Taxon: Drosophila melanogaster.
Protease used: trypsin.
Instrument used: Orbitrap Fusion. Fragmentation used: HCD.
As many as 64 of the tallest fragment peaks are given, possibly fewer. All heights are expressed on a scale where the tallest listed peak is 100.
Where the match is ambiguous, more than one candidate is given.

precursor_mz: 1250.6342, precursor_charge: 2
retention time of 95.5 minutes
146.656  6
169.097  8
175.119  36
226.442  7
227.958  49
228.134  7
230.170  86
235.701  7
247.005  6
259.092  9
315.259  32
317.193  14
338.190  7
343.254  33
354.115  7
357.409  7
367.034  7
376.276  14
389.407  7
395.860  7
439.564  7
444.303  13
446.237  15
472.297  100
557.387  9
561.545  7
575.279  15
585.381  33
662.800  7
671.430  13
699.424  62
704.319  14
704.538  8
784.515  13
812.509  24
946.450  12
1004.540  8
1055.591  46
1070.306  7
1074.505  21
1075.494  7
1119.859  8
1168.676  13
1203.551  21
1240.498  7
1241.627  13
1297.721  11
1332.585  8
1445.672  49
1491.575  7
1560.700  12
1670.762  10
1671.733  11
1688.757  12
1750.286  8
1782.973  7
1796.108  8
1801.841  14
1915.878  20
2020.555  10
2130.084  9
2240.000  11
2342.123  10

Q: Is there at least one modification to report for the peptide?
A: Yes. Reportable: a TMT 6/10/11-plex tag on the N-terminus.

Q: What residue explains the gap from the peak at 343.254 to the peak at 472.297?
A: The distance between the peaks is 129.043, which fits the residue mass of glutamate (E), 129.043.

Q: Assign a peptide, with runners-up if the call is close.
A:
- (tmt)-LELNIQDLEEQLEEEEAAR - very strong

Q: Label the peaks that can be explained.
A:
175.119  y1 +R
317.193  y3 +AA
446.237  y4 +E
575.279  y5 +E
704.319  y6 +E
946.450  y8 +LE
1074.505  y9 +Q
1203.551  y10 +E
1332.585  y11 +E
1445.672  y12 +L
1560.700  y13 +D
1688.757  y14 +Q
1801.841  y15 +I
1915.878  y16 +N
343.254  b1 +(tmt)-L
472.297  b2 +E
585.381  b3 +L
699.424  b4 +N
812.509  b5 +I
1055.591  b7 +QD
1168.676  b8 +L
1297.721  b9 +E
1670.762  y14-18
1671.733  y14-17
315.259  a1
444.303  a2
557.387  a3
671.430  a4
784.515  a5
1241.627  precursor-18^2+
228.134  int LN
259.092  int EE
230.170  tag ion

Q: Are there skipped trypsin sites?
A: It has none.

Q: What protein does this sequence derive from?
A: Myosin heavy chain, non-muscle (zip, Q99323), residues 1032 to 1050 (not unique: other genes encoding it, 1).

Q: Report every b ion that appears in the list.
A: b1, b2, b3, b4, b5, b7, b8 and b9.

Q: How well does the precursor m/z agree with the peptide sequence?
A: The m/z calculates to 1250.6344, so the error is -0.2 ppm.